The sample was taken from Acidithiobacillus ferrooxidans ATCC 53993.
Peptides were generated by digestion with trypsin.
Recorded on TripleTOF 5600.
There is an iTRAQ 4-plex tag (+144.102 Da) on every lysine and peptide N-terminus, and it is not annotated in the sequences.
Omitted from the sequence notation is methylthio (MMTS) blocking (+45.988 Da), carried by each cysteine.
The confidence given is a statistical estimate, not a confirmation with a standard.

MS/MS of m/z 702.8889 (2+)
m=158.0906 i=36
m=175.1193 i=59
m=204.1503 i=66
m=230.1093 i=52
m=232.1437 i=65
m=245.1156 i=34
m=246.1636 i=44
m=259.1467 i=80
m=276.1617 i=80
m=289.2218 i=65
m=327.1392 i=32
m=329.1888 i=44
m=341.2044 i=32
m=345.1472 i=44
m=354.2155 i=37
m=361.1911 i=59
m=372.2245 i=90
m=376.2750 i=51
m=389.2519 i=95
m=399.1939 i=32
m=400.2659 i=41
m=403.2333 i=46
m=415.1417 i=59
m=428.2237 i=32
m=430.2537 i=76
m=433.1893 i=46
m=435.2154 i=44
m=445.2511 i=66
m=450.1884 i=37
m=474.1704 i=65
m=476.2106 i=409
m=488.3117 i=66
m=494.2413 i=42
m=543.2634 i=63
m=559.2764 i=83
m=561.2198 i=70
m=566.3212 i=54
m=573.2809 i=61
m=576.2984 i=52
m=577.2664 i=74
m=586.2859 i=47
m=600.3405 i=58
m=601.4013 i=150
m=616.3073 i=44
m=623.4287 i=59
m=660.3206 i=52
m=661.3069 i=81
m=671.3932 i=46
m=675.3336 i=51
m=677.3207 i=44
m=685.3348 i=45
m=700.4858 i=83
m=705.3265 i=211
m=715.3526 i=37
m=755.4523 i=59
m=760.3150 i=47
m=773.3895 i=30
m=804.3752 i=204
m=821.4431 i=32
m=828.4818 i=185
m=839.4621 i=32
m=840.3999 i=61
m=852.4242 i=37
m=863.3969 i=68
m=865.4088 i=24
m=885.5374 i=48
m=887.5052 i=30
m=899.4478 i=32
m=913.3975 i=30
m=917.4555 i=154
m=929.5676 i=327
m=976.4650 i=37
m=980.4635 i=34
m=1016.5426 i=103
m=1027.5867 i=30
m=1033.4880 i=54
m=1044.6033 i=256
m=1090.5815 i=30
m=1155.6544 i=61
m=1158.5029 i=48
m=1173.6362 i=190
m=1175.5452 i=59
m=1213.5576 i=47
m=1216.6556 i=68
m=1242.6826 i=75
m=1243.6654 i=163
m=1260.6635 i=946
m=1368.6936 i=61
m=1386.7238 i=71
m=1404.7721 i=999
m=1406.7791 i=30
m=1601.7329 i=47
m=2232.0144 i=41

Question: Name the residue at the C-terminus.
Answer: Arginine (R).

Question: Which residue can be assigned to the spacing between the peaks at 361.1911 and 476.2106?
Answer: The gap is 115.0195, which matches aspartate (D), residue mass 115.0269.

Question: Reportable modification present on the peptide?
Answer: No modification to report.

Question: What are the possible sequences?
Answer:
1. SEDTQVLVLTR [0.99]

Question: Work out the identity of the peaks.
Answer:
1404.7721 precursor
476.2106 b3
929.5676 y8
1044.6033 y9
705.3265 b5
804.3752 b6
1173.6362 y10
917.4555 b7
601.4013 y5
1016.5426 b8
389.2519 y3
372.2245 y3-17
276.1617 y2
577.2664 b4
488.3117 y4
204.1503 a1
232.1437 b1
1155.6544 y10-18
175.1193 y1
361.1911 b2
677.3207 a5
158.0906 y1-17
899.4478 b7-18
1027.5867 y9-17

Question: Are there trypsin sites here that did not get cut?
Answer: Count: 0.